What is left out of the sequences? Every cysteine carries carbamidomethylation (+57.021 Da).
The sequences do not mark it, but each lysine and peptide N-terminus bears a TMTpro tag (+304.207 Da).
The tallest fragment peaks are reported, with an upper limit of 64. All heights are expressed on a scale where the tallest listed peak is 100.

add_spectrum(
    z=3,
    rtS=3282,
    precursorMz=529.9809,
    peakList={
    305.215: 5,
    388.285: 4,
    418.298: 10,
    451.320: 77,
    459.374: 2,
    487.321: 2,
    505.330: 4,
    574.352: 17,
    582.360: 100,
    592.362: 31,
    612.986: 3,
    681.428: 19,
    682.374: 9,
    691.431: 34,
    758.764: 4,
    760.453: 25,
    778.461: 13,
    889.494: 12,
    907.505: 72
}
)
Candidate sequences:
1. ISSVSEVMK: high
Modified residues: only the fixed ones | Elemental formula: C57[13C]14H124N12[15N]4O21S | Theoretical neutral mass: 1586.9199 Da | Error: +0.6 ppm | Bonds covered: 8 of 8 | Protein: MICOS complex subunit MIC60 (IMMT, Q16891) | Location: 111-119 | Residues the ladder does not order: none
Marked peaks:
305.215  cleaved tag
418.298  b1
451.320  y1
487.321  b2-H2O
505.330  b2
574.352  b3-H2O
582.360  y2
592.362  b3
681.428  y3
691.431  b4
760.453  b5-H2O
778.461  b5
889.494  b6-H2O
907.505  b6

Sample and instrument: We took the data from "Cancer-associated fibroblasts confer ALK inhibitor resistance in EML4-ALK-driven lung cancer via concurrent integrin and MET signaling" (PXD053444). The sample under study is from Homo sapiens. Cleaved with trypsin. Spectra were acquired on Q Exactive.